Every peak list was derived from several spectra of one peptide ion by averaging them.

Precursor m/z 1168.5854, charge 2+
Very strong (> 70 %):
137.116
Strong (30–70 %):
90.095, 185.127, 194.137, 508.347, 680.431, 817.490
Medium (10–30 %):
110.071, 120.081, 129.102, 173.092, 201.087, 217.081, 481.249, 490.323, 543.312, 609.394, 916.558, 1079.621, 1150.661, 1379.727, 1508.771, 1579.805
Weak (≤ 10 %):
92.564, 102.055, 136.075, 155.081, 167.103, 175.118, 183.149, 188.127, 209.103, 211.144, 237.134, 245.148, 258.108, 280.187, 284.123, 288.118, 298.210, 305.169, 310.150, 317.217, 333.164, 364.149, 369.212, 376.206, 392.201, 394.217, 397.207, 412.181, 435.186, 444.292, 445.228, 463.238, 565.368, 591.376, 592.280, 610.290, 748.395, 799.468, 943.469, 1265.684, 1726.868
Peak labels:
185.127  y1
298.210  y2
508.347  y4
609.394  y5
680.431  y6
817.490  y7
916.558  y8
1079.621  y9
1150.661  y10
1265.684  y11
1379.727  y12
1508.771  y13
1579.805  y14
1726.868  y15
201.087  b2
258.108  b3
394.217  b4
481.249  b5
610.290  b6
376.206  b4-H2O
463.238  b5-H2O
592.280  b6-H2O
173.092  a2
183.149  internal-PL-CO
194.137  internal-GK(+8)
209.103  internal-HA
211.144  internal-PL
217.081  internal-SE
237.134  internal-VH
310.150  internal-HAT
364.149  internal-SEF
435.186  internal-SEFA
102.055  imm E
110.071  imm H
120.081  imm F
136.075  imm Y
Peptide call: AEGK(+8)SEFAENDAYVHATPLIR(+10) (99%)
Formula: C90[13C]12H156N22[15N]6O34
Share of listed intensity explained: 62%
Species: Escherichia coli
Order taken from the database: A1-E2, P18-L19

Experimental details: Sample species: Escherichia coli. Ion dissociation was performed by HCD.